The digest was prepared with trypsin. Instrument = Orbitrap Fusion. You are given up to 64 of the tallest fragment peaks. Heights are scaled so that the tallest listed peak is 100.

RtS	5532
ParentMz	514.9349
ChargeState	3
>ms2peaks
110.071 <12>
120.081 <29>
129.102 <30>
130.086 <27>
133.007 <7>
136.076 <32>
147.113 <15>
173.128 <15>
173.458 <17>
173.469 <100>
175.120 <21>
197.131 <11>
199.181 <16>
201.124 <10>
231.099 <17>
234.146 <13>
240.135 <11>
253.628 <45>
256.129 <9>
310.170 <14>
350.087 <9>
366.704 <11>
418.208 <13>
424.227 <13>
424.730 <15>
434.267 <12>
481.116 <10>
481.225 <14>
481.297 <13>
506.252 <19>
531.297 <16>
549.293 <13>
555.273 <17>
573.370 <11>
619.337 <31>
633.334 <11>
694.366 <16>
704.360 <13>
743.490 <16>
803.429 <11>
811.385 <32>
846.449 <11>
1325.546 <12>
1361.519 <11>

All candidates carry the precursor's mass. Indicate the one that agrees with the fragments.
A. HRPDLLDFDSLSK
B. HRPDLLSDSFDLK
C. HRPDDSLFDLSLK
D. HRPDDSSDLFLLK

Selected: A, HRPDLLDFDSLSK. Totals of matched b and y ions: 11 for A, 6 for B, 3 for C and 3 for D.

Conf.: 99%
Annotation:
147.113	y1
234.146	y2
434.267	y4
549.293	y5
811.385	y7
506.252	b4
253.628	b4++
619.337	b5
310.170	b5++
424.227	b7++
555.273	b9++
129.102	y1-H2O
130.086	y1-NH3
694.366	y12-H2O++
110.071	imm. H
120.081	imm. F